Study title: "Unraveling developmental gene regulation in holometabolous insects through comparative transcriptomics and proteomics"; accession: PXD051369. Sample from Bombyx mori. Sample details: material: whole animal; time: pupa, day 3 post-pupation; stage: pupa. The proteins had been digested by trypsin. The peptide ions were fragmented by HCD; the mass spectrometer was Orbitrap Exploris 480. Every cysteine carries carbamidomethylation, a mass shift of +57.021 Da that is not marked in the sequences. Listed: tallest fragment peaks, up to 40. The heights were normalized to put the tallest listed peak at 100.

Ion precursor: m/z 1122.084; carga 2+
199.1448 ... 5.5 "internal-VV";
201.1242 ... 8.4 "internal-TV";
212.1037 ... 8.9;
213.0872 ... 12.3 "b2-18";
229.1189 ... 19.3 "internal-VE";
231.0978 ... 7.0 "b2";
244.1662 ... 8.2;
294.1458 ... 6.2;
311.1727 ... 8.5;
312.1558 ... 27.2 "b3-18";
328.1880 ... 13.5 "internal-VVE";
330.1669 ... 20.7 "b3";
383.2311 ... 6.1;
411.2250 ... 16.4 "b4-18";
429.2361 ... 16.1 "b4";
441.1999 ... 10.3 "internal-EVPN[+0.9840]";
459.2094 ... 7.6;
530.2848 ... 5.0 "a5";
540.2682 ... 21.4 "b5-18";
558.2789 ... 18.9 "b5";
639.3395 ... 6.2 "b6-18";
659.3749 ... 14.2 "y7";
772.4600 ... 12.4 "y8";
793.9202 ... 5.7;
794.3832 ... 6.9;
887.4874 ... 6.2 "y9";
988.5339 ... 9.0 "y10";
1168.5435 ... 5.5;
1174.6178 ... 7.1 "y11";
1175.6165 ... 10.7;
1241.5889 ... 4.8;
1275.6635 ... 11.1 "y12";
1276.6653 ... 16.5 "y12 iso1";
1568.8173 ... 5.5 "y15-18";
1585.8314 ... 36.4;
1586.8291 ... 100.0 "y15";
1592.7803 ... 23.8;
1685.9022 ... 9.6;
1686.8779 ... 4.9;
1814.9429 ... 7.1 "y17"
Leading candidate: ETVVEVPN[+0.9840]VTWTDIGGLEGVK (45%); else ETVVEVPNVTWTDIGGLEGVK with an M+1 precursor (40%)
Protein: vesicle-fusing ATPase (ter94, Q2V0H5)
Protein's organism: Bombyx mori
Neutral mass: 2242.153 Da